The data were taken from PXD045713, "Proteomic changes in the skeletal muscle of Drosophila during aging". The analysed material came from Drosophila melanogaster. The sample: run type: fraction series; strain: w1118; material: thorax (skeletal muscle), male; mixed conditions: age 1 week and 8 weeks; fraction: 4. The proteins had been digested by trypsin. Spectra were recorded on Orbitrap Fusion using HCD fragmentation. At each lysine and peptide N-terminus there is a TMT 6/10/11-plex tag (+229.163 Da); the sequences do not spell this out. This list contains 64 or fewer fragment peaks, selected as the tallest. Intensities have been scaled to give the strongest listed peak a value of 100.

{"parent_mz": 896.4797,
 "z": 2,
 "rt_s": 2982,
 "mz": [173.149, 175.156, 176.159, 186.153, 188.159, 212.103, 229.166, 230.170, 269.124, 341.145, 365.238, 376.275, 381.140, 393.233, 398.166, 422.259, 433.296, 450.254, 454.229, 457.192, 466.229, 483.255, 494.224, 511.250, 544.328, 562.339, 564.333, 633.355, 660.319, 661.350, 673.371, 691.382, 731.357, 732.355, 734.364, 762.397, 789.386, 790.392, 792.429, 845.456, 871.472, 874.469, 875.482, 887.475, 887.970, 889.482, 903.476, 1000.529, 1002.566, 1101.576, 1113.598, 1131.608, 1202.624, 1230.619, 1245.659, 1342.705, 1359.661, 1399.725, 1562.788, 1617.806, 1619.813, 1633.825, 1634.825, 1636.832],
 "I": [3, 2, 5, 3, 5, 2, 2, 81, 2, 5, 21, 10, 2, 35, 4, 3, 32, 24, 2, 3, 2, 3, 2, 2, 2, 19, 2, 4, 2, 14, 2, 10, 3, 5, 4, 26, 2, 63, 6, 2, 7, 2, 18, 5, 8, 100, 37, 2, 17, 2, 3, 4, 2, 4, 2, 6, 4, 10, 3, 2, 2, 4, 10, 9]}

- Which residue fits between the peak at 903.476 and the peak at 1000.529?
  They sit 97.053 apart, and that matches proline (P) (residue mass 97.053).

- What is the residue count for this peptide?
  Number of residues: 12.

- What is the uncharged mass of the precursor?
  Applying (m/z − 1.00728) × 2 yields 1790.945 Da.

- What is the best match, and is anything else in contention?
  1. YGPNELPTEEGK (prob. 99%)

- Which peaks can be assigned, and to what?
  376.275 is y1+, 433.296 is y2+, 562.339 is y3+, 691.382 is y4+, 792.429 is y5+, 889.482 is y6+, 1002.566 is y7+, 1131.608 is y8+, 1245.659 is y9+, 1342.705 is y10+, 1399.725 is y11+, 393.233 is b1+, 450.254 is b2+, 661.350 is b4+, 790.392 is b5+, 903.476 is b6+, 1000.529 is b7+, 1101.576 is b8+, 1230.619 is b9+, 1359.661 is b10+, 544.328 is y3-H2O+, 673.371 is y4-H2O+, 871.472 is y6-H2O+, 1113.598 is y8-H2O+, 365.238 is a1+, 422.259 is a2+, 633.355 is a4+, 762.397 is a5+, 875.482 is a6+, 1202.624 is a9+, 887.475 is precursor-H2O++, 887.970 is precursor-NH3++, 212.103 is int. PN, 269.124 is int. GPN, 341.145 is int. PNE, 398.166 is int. GPNE, 454.229 is int. PNEL, 457.192 is int. PTEE, 230.170 is cleaved tag

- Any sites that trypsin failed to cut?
  Count: 0.

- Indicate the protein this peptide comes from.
  Calcium-transporting ATPase sarcoplasmic/endoplasmic reticulum type (SERCA, P22700), residues 36 to 47.